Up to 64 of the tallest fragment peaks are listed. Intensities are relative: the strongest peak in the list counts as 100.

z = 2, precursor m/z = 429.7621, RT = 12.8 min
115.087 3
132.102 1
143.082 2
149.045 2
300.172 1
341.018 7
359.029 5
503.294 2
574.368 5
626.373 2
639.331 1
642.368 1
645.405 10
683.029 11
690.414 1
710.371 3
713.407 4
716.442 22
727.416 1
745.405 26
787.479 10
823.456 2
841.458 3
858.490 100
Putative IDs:
1. AAAAGRKTL	high
Monoisotopic mass: 857.5083 Da; Share of listed intensity explained: 25%; Source protein: Mitochondrial nucleoid-associated protein 1 (MTNAP1, Q9BSJ5); Protein's organism: Homo sapiens; Measured neutral mass: 857.510 Da; Order not shown by the fragments: G5-K7
Annotation: y1 at 132.102; y5 at 574.368; y6 at 645.405; y7 at 716.442; y8 at 787.479; b2 at 143.082; b7 at 626.373; b8 at 727.416; a2 at 115.087

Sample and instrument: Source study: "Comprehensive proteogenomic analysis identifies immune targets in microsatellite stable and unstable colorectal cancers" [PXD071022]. The analysed material came from Homo sapiens. Sample details: material: primary tumor tissue (colon); clinical group: colorectal adenocarcinoma; extract: HLA class I peptides (W6/32 immunoprecipitation). The analysis was done without digesting the sample with a protease. The mass spectrometer used for acquisition was Orbitrap Ascend.